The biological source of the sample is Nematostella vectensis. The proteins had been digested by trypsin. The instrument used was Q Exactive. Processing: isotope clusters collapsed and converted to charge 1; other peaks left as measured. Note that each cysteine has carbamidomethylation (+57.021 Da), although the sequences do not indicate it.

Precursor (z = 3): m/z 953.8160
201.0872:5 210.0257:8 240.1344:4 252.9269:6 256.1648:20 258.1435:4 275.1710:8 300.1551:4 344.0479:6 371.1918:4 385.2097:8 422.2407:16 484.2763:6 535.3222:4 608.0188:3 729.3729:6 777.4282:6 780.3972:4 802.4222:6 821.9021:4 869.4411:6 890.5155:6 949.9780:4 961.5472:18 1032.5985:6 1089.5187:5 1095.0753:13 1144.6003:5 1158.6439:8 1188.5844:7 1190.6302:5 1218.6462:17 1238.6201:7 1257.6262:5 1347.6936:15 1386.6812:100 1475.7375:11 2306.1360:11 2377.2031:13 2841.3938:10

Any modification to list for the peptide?
No, none.

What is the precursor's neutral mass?
Subtract 1.00728 from the m/z and multiply the result by 3: 2858.426 Da.

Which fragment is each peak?
275.1710 -> y2 +QK, 422.2407 -> y3 +F, 535.3222 -> y4 +L, 777.4282 -> y6 +NQ, 890.5155 -> y7 +L, 961.5472 -> y8 +A, 1032.5985 -> y9 +A, 1218.6462 -> y11 +GE, 1347.6936 -> y12 +E, 1475.7375 -> y13 +Q, 802.4222 -> y14++ +K, 1188.5844 -> y21++, 256.1648 -> b3 +LAA, 385.2097 -> b4 +E, 484.2763 -> b5 +V, 258.1435 -> y2-NH3, 1144.6003 -> y10-NH3, 729.3729 -> y13-H2O++, 201.0872 -> internal AE, 300.1551 -> internal AEV, 371.1918 -> internal AAEV

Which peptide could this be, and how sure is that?
LAAEVAKEDEAEKQEGEAALNQLFQK
Confidence in the match: 0.99

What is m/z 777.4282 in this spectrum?
For m/z 777.4282, the assignment is y6: the last 6 residues (NQLFQK), charge 1+.

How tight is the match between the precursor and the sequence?
That is an error of -1.3 ppm, since the calculated m/z is 953.8172.